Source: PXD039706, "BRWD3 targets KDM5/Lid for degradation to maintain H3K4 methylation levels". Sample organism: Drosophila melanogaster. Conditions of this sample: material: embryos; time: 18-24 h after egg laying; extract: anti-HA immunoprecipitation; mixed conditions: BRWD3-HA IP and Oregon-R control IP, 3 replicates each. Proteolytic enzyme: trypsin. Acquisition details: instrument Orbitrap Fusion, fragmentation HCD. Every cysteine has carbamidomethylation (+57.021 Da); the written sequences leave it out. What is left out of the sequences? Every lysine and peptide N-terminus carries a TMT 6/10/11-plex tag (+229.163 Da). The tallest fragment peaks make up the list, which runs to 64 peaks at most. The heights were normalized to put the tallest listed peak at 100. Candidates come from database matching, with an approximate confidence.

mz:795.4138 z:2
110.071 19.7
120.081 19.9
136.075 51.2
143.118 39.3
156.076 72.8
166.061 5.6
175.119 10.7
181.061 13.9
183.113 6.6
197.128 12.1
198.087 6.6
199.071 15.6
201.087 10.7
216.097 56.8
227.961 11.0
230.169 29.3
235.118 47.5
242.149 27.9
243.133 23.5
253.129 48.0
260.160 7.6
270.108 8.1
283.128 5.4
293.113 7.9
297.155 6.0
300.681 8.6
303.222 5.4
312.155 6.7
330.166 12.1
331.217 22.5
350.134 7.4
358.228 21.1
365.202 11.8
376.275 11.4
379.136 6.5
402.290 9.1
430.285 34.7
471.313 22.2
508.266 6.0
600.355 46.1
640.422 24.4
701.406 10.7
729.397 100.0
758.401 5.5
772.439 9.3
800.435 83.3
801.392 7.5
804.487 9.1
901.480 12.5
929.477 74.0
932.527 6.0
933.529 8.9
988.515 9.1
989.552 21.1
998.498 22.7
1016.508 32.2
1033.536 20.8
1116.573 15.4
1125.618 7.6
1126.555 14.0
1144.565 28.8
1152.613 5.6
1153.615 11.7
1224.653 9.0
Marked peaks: 260.160 is y2 +QL | 358.228 is b1 +Q | 471.313 is b2 +L | 600.355 is b3 +E | 729.397 is b4 +E | 800.435 is b5 +A | 929.477 is b6 +E | 1016.508 is b7 +S | 1144.565 is b8 +Q | 242.149 is y2-H2O | 243.133 is y2-NH3 | 330.166 is y3-NH3 | 998.498 is b7-H2O | 1126.555 is b8-H2O | 701.406 is a4 | 772.439 is a5 | 901.480 is a6 | 988.515 is a7 | 1116.573 is a8 | 230.169 is cleaved tag
Sequence: QLEEAESQVSQL (confidence 99%)
PTMs: only the fixed ones | Precursor error: -1.1 ppm | Intensity explained: 45% | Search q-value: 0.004 | Measured neutral mass: 1588.813 Da | Peptide ends: one end was not made by the enzyme | Order not shown by the fragments: V9-S10, Q11-L12